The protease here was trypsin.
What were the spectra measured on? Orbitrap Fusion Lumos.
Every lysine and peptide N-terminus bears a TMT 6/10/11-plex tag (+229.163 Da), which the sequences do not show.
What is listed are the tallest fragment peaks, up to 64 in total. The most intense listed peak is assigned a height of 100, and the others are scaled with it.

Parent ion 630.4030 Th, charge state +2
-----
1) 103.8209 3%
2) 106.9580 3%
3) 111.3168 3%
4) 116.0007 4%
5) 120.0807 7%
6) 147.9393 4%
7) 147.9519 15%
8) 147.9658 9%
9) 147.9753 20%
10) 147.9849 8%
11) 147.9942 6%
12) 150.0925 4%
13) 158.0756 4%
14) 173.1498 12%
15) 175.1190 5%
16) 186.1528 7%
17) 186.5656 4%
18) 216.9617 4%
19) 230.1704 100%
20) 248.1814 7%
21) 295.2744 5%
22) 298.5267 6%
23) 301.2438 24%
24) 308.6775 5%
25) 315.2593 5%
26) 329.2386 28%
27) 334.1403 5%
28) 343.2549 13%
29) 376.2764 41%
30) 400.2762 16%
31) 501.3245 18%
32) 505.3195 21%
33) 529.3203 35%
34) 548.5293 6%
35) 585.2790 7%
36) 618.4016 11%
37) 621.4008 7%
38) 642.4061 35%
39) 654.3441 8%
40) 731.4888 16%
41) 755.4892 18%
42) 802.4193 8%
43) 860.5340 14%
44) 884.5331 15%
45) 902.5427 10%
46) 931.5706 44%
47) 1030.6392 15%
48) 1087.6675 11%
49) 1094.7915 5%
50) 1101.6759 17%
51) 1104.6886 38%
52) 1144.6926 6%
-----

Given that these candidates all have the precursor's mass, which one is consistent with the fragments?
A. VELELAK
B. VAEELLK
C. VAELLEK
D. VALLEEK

Choice C, VAELLEK. Counting the matched b and y ions gives 4 for A, 8 for B, 12 for C and 8 for D.

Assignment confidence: very high
Annotated peaks: 230.1704 -> whole tag, 301.2438 -> a1, 329.2386 -> b1, 376.2764 -> y1, 400.2762 -> b2, 501.3245 -> a3, 505.3195 -> y2, 529.3203 -> b3, 618.4016 -> y3, 621.4008 -> precursor-H2O++, 642.4061 -> b4, 731.4888 -> y4, 755.4892 -> b5, 860.5340 -> y5, 884.5331 -> b6, 931.5706 -> y6